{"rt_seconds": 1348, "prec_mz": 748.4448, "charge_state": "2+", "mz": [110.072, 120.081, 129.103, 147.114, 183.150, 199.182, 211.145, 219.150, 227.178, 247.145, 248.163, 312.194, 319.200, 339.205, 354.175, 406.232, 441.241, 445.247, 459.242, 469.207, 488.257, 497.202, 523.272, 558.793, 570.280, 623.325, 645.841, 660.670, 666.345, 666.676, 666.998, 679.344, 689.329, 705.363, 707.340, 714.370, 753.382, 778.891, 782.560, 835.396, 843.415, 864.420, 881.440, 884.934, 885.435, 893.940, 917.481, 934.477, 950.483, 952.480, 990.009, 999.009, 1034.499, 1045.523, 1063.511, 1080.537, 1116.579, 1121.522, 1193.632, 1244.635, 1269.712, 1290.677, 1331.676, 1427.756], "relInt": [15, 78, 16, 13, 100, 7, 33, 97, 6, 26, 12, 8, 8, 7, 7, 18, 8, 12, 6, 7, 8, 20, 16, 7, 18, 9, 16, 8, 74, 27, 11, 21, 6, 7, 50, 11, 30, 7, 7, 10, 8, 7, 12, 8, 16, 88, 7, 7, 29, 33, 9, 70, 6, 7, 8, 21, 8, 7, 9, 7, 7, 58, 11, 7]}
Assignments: none made
Best match: unknown

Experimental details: Species of origin: Acididesulfobacillus acetoxydans. enzyme=trypsin. Fragmentation by HCD; spectra measured on Orbitrap Exploris 480.